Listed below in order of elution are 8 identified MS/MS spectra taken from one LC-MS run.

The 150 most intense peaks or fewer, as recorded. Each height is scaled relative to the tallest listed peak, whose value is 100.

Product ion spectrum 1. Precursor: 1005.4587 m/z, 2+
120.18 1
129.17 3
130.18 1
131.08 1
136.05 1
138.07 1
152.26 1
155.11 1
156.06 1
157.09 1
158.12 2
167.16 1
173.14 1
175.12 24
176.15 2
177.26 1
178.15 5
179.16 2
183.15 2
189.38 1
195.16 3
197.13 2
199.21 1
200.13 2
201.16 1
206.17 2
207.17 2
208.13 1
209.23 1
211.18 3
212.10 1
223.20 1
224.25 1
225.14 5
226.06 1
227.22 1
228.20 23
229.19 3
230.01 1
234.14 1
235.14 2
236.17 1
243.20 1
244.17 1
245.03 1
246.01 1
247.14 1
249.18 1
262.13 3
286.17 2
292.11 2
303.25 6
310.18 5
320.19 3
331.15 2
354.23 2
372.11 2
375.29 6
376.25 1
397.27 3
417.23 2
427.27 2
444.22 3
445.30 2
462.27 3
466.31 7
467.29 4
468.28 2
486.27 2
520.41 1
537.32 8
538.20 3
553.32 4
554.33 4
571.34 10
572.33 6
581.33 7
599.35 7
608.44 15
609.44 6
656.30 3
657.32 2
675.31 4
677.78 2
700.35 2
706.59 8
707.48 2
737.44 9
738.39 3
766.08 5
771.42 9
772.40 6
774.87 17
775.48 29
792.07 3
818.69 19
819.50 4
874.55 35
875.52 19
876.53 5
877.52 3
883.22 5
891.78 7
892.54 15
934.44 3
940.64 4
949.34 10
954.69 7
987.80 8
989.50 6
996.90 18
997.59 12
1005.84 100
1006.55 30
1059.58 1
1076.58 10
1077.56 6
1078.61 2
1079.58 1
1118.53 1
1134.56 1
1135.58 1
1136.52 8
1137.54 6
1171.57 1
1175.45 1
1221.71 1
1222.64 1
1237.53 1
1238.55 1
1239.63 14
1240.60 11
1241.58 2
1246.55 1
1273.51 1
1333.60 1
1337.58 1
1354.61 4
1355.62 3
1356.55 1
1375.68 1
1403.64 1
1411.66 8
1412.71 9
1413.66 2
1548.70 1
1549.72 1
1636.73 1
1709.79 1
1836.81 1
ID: LNFSHGDYSDHEAAYKR
Reliability: almost certain, 99%
Next best: n/a
Annotated peaks:
y7	874.55
y1	175.12
b2	228.20
y14²⁺	818.69
y7 iso1	875.52
precursor-H2O²⁺	996.90
y13²⁺	774.87
y5	608.44
y10	1239.63
y10 iso1	1240.60
a5	571.34
y9	1076.58
b7	771.42
y6	737.44
y12	1411.66
y12²⁺	706.59
y4	537.32
b10	1136.52
y3	466.31
b5-H2O	581.33
b5	599.35
b10 iso1	1137.54
b3	375.29
y5 iso1	609.44
y2	303.25
y9 iso1	1077.56
y8	989.50
b7 iso1	772.40
y13-H2O²⁺	766.08
y11	1354.61
y11 iso1	1355.62
b6	656.30
b8	934.44
b2-NH3	211.18
b4-H2O	444.22
y6 iso1	738.39
y4 iso1	538.20
b4	462.27
a2	200.13
y2-NH3	286.17
y1-NH3	158.12
y11²⁺	677.78
b3 iso1	376.25
b11	1273.51
b10-H2O	1118.53
y4-NH3	520.41
Imm-Y	136.05
y9-NH3	1059.58
y11-NH3	1337.58
y10-NH3	1222.64
y1-H2O	157.09
y10-H2O	1221.71
Imm-F	120.18

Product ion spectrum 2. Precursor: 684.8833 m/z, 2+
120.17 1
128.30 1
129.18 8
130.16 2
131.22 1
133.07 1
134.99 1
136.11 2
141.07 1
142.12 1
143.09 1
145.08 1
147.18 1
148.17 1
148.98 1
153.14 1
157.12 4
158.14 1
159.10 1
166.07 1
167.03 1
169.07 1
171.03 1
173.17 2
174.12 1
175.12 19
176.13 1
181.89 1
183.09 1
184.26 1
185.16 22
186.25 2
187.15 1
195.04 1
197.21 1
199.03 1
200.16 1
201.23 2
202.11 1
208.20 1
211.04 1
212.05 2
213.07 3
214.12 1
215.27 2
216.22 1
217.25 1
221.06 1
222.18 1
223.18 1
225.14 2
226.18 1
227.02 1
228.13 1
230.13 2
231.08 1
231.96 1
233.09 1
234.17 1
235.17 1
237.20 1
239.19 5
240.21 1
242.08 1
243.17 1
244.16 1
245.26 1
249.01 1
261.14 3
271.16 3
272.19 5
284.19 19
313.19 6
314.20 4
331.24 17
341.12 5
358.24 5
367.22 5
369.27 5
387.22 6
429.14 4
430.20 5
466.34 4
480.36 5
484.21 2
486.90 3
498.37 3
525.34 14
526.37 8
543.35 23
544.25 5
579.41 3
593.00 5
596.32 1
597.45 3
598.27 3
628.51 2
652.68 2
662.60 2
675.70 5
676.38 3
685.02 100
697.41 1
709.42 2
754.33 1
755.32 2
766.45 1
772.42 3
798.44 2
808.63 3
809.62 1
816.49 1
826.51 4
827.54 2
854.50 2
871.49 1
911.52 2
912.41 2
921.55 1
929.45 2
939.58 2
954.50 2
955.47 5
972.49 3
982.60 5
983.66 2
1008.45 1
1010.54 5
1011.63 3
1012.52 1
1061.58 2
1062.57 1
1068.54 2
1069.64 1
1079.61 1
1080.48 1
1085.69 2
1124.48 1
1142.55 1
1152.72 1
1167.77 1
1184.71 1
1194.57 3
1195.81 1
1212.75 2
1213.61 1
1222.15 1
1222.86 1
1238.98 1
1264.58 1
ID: IAVITVNDPDRR
Reliability: almost certain, 99%
Next best: n/a
Annotated peaks:
y4	543.35
b2	185.16
y1	175.12
b3	284.19
y2	331.24
y4-H2O	525.34
y2-H2O	313.19
a4	369.27
y8-NH3	955.47
a10	1010.54
b5-H2O	480.36
y10²⁺	593.00
y4 iso1	544.25
b8	826.51
b5	498.37
y8	972.49
b6-H2O	579.41
y6	772.42
b11	1194.57
b6	597.45
y8²⁺	486.90
y6-NH3	755.32
y8-H2O	954.50
y11²⁺	628.51
y9-NH3	1068.54
b8 iso1	827.54
a8	798.44
y7	871.49
y9-NH3 iso1	1069.64
y6-H2O	754.33
y10	1184.71

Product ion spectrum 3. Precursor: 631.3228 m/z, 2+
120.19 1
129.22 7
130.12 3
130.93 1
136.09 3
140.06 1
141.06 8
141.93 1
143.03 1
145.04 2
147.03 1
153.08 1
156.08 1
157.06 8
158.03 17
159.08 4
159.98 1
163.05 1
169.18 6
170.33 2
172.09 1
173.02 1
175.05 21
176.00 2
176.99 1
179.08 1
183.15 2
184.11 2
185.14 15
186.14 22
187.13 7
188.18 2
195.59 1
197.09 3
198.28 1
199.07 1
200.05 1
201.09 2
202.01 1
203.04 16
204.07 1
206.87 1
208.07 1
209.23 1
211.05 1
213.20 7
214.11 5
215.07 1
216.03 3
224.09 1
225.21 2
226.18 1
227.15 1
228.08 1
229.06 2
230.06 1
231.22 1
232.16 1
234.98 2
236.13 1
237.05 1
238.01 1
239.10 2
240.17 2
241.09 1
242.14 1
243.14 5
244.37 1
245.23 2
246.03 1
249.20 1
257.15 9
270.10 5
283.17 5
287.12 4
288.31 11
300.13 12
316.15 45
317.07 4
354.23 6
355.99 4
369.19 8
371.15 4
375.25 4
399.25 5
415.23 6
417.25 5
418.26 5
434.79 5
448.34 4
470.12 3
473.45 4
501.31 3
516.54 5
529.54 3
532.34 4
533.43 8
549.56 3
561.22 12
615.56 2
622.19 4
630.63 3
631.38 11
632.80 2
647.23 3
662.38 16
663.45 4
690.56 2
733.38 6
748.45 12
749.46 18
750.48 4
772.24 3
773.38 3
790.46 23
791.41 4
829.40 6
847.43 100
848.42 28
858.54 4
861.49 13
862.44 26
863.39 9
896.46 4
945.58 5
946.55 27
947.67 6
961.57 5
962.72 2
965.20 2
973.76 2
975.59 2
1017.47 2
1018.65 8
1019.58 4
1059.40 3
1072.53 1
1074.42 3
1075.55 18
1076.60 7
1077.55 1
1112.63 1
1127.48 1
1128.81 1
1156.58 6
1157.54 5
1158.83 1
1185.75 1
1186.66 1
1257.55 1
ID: SDLVGGATSVAER
Reliability: almost certain, 99%
Next best: n/a
Annotated peaks:
y9	847.43
b3	316.15
y9 iso1	848.42
y10	946.55
y8	790.46
a2 or y1	175.05
y1-NH3	158.03
y6	662.38
b2	203.04
b2-H2O	185.14
y5	561.22
a3	288.31
y1-H2O	157.06
y10 iso1	947.67
y7	733.38
y9-H2O	829.40
b4	415.23
y12-H2O	1156.58
y2-NH3	287.12
y6 iso1	663.45
y3	375.25
y8 iso1	791.41
y8-NH3	773.38
a6	501.31

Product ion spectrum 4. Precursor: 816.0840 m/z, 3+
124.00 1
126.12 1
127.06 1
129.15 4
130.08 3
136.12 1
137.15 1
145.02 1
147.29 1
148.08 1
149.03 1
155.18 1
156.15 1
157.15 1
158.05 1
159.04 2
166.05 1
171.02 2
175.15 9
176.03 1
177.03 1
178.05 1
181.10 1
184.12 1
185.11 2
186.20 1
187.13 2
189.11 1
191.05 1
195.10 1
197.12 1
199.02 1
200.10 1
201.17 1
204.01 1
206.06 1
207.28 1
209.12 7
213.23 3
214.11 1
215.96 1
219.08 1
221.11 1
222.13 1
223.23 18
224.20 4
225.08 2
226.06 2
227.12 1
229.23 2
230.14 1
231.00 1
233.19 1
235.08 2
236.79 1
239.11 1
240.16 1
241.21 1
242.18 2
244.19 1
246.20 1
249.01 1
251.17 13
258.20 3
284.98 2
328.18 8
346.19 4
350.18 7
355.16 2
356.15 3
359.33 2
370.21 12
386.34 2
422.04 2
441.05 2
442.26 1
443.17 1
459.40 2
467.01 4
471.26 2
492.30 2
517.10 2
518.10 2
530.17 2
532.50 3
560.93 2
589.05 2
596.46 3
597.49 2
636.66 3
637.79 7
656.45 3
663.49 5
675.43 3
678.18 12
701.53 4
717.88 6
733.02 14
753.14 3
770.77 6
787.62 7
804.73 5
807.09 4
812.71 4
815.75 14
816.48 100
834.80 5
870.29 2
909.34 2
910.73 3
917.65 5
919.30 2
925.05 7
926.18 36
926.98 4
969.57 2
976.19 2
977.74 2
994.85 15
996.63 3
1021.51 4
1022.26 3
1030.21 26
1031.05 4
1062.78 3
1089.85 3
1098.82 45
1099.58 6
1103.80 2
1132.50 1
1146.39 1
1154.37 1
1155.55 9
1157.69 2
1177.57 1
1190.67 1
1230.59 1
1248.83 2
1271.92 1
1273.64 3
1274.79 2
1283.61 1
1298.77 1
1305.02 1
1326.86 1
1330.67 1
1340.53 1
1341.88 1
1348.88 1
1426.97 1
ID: HIHAHPELGRQEFATTEFVAR
Reliability: highly likely, 90%
Next best: n/a
Annotated peaks:
y19²⁺	1098.82
y16²⁺	926.18
y18²⁺	1030.21
a2	223.23
y17²⁺	994.85
y19³⁺	733.02
b2	251.17
b3-H2O	370.21
y1	175.15
y20²⁺	1155.55
y3-NH3	328.18
y20³⁺	770.77
y17³⁺	663.49
b18³⁺	701.53
b14²⁺	812.71
b6-H2O	675.43
y4	492.30
y2	246.20
y1-H2O	157.15
y11	1298.77

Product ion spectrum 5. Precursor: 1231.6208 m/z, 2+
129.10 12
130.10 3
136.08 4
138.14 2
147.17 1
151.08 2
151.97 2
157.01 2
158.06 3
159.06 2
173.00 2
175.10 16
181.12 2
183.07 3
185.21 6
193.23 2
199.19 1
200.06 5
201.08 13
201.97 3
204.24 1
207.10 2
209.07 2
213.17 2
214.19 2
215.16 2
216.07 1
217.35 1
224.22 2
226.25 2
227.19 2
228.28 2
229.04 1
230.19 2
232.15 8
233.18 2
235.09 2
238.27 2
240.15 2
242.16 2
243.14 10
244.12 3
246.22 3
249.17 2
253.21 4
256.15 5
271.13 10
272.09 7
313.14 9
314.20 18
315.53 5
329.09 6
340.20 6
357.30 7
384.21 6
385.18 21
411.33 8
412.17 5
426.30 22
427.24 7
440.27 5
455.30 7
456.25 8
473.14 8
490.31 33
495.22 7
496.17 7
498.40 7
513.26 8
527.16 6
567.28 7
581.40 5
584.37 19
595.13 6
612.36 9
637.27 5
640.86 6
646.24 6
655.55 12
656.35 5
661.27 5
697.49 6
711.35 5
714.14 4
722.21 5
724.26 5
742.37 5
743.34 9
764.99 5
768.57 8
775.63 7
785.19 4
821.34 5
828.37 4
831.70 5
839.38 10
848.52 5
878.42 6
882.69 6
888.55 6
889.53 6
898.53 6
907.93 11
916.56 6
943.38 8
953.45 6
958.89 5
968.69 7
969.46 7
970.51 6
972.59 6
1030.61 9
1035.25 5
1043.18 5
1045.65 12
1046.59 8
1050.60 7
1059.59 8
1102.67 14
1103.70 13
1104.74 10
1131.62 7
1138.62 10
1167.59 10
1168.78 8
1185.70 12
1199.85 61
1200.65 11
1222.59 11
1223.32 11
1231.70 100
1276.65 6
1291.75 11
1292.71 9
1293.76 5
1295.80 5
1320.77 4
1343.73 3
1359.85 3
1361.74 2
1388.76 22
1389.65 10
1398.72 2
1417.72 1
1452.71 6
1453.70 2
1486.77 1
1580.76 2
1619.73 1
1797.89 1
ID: AELAQAALNKPSNSDIYSVPM[+15.9949]AR
Reliability: almost certain, 99%
Next best: n/a
Annotated peaks:
y4	490.31
b4	385.18
b6	584.37
b3	314.20
y1	175.10
b2	201.08
precursor-H2O²⁺	1222.59
b13-NH3	1291.75
y7	839.38
b13-NH3 iso1	1292.71
b5	513.26
b8	768.57
a4	357.30
b5-NH3	496.17
y21²⁺	1131.62
b6-NH3	567.28
b5-H2O	495.22
y13	1452.71
b7-H2O	637.27
Imm-Y	136.08
b2-H2O	183.07
y1-NH3	158.06
y2	246.22
y14	1580.76
y13 iso1	1453.70
a2	173.00

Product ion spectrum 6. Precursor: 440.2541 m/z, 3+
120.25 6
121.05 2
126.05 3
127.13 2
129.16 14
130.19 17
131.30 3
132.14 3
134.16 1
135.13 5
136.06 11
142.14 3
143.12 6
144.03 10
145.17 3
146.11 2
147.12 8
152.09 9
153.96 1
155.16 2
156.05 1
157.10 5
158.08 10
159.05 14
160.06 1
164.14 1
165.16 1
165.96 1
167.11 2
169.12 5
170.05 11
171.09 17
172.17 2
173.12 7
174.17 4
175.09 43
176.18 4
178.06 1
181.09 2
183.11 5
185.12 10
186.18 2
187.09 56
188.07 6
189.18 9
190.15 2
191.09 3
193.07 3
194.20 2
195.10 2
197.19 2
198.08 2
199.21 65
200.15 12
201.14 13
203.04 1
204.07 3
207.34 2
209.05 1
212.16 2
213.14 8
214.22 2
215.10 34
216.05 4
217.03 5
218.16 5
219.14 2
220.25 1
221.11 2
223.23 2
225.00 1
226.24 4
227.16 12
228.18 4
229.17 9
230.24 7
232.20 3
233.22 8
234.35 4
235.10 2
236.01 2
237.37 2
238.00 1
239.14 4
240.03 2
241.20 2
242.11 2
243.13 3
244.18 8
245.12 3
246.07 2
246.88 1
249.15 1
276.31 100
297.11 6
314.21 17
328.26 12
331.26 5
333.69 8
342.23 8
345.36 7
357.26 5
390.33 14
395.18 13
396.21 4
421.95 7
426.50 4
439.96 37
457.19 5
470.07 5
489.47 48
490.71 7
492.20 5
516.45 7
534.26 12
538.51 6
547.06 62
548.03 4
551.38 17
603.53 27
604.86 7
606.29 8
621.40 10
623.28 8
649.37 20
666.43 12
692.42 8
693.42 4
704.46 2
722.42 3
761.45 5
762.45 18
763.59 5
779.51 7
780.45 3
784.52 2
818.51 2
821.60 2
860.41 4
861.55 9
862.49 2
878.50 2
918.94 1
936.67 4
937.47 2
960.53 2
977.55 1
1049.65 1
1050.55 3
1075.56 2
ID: LLDVVIDGYRR
Reliability: almost certain, 99%
Next best: n/a
Annotated peaks:
y4²⁺	276.31
a2	199.21
y9²⁺	547.06
y8²⁺	489.47
y1	175.09
y10²⁺	603.53
y5-NH3	649.37
y6-NH3	762.45
y4	551.38
a3 or y2-NH3	314.21
y6²⁺	390.33
y5	666.43
b2	227.16
y4-NH3	534.26
Imm-Y	136.06
y1-NH3	158.08
b3	342.23
y6	779.51
y2	331.26
y6-NH3 iso1	763.59
y6 iso1	780.45
y7	878.50

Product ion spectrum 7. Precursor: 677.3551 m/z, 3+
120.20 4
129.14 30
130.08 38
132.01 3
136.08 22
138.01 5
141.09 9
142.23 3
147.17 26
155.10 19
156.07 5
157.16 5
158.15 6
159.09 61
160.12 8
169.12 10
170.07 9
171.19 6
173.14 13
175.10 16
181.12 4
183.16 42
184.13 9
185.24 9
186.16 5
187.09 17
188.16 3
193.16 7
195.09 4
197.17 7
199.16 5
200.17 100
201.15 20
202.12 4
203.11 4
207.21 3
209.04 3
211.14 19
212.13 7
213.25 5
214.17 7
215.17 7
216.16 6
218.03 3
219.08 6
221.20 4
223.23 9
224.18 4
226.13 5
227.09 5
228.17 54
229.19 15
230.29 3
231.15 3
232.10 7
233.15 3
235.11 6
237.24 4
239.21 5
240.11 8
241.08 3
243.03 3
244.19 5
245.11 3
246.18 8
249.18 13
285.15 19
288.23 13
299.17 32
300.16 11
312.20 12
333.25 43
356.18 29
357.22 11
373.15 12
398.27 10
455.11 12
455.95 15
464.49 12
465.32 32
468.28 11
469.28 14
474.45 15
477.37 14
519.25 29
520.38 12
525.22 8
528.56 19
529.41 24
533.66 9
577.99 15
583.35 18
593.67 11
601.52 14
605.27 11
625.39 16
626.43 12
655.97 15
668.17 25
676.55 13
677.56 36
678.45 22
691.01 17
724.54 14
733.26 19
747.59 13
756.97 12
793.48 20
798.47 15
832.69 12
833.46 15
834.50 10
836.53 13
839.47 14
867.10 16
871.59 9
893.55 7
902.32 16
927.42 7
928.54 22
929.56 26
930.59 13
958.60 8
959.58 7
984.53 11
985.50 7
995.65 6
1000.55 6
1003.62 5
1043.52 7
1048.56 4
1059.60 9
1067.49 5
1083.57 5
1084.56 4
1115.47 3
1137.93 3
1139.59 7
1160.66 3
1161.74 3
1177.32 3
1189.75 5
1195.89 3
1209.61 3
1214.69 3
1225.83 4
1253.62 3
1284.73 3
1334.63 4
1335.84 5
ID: NLAFHLGGHVNHTIWWK
Reliability: highly likely, 95%
Next best: n/a
Annotated peaks:
a2	200.17
Imm-W	159.09
b2	228.17
y2	333.25
y1-NH3	130.08
b3	299.17
b9-H2O²⁺	465.32
y1-H2O	129.14
y3	519.25
y1	147.17
y11²⁺	668.17
b2-NH3	211.14
b5	583.35
b13-H2O²⁺	691.01
y15²⁺	902.32
b9²⁺	474.45
y12²⁺	724.54
b14-H2O²⁺	747.59
y3 iso1	520.38
y7	984.53
y16²⁺	958.60
y7 iso1	985.50
y8	1083.57
y11	1334.63
Imm-F	120.20
y8 iso1	1084.56
b11	1160.66

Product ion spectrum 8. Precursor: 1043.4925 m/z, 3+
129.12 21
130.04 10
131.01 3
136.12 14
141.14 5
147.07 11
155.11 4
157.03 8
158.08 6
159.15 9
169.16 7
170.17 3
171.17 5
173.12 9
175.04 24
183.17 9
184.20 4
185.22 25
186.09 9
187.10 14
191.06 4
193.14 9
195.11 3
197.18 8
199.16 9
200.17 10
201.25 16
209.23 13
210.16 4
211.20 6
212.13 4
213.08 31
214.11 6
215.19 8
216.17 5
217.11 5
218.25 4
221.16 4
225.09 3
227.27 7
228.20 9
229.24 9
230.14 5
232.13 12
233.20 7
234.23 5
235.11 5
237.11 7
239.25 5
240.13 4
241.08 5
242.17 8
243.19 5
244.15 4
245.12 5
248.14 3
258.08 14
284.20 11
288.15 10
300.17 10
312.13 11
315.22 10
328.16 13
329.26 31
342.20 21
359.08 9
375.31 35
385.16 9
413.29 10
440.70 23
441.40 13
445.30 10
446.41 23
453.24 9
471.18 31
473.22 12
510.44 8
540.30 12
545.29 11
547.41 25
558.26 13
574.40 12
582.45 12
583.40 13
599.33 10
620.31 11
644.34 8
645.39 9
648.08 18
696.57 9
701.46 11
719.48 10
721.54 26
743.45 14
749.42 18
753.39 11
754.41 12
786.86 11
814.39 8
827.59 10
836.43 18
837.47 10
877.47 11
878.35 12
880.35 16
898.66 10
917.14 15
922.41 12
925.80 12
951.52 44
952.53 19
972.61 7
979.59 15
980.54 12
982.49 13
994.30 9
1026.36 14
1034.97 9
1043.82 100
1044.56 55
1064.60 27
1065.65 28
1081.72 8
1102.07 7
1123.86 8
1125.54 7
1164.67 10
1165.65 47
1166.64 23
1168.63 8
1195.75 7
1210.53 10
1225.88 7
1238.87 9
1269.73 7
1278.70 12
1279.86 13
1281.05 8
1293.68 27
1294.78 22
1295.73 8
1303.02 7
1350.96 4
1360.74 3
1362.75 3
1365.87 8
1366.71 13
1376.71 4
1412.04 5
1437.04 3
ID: HVVHFEMVGGAEPDEESLTLDDFQTLGR
Reliability: almost certain, 99%
Next best: n/a
Annotated peaks:
y10	1165.65
y8	951.52
b6²⁺	375.31
y9	1064.60
b12	1293.68
y6	721.54
b10²⁺	547.41
y1	175.04
b7²⁺	440.70
y10 iso1	1166.64
y4	446.41
b12 iso1	1294.78
y8 iso1	952.53
y7	836.43
b6	749.42
b7	880.35
b17-H2O²⁺	917.14
b8	979.59
a2	209.23
b18²⁺	982.49
y11	1278.70
y5	574.40
b8 iso1	980.54
y2	232.13
b14²⁺	753.39
b5	620.31
a4	445.30
b11	1164.67
y7 iso1	837.47
y2-NH3	215.19
y12	1365.87
a13	1362.75

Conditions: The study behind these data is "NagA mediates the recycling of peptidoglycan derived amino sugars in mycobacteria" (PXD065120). Species of origin: Mycolicibacterium smegmatis. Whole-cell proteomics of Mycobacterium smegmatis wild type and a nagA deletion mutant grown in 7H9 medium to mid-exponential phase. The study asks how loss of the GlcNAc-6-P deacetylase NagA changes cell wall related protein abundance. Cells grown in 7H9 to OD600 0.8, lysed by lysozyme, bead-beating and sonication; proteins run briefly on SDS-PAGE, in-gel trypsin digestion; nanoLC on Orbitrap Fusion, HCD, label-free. Conditions of this sample: material: whole cells; medium: Middlebrook 7H9; time: mid-exponential phase (OD600 0.8); genotype: wild type. Proteins were cut into peptides with trypsin. Instrument used: Orbitrap Fusion. Fragment masses are of low resolution, good to about 0.5 m/z.